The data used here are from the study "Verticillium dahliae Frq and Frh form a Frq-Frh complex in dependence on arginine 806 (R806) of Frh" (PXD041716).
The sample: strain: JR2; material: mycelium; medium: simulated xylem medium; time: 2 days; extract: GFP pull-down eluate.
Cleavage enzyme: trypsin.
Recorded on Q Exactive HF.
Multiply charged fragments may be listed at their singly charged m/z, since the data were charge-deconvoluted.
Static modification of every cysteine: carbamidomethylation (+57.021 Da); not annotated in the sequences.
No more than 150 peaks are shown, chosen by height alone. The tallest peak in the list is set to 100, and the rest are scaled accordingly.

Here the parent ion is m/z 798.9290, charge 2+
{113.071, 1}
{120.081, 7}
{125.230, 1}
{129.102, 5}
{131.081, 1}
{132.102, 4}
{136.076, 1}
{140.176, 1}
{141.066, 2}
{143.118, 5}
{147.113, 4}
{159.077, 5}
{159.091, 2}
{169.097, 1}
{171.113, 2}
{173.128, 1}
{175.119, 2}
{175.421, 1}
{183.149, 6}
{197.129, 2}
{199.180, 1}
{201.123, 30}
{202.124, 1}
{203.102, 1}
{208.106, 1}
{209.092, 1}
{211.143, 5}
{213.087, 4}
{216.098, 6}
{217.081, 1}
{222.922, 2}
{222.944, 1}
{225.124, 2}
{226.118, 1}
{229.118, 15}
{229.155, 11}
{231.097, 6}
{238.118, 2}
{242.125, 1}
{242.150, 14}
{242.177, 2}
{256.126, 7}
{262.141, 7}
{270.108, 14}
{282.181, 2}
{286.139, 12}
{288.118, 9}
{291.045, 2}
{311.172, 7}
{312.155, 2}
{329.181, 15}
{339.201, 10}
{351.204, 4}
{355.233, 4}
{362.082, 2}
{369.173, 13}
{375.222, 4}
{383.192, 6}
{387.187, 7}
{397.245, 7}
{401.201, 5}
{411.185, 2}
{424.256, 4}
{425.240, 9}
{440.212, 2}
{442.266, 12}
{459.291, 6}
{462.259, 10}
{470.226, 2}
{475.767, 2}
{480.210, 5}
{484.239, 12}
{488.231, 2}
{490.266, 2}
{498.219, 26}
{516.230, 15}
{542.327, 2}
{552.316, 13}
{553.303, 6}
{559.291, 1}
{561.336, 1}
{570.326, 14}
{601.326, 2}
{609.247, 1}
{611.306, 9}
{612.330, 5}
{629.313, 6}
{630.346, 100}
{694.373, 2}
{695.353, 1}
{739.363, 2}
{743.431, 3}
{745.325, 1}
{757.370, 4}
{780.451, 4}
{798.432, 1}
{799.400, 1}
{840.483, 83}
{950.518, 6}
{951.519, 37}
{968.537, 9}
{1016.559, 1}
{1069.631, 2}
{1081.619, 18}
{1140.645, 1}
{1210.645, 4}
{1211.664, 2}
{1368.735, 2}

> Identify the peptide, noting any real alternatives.
  DLGTEIQPIPASIDK (99%)

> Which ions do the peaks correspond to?
129.102 → y1-H2O
131.081 → internal GT-CO
141.066 → internal GT-H2O
143.118 → internal LG-CO
147.113 → y1
159.077 → internal GT
169.097 → internal PA
171.113 → internal LG
183.149 → internal PI-CO
201.123 → a2
203.102 → internal TE-CO
211.143 → internal PI
213.087 → internal TE-H2O
226.118 → internal QP
229.118 → b2
231.097 → internal TE
242.150 → internal IQ
262.141 → y2
270.108 → internal GTE-H2O
282.181 → internal IPA
286.139 → b3
288.118 → internal GTE
339.201 → internal IQP
369.173 → b4-H2O
375.222 → y3
387.187 → b4
401.201 → internal LGTE
462.259 → y4
475.767 → y9-H2O++
484.239 → internal PASID
488.231 → a5
498.219 → b5-H2O
516.230 → b5
611.306 → b6-H2O
612.330 → y6-H2O
629.313 → b6
630.346 → y6
739.363 → b7-H2O
743.431 → y7
757.370 → b7
840.483 → y8
950.518 → y9-H2O
951.519 → y9-NH3
968.537 → y9
1081.619 → y10
1368.735 → y13

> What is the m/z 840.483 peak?
The ion y8 accounts for m/z 840.483: the last 8 residues (PIPASIDK), charge 1+.

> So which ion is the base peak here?
The ion at m/z 630.346 is y6, corresponding to the last 6 residues (PASIDK), charge 1+.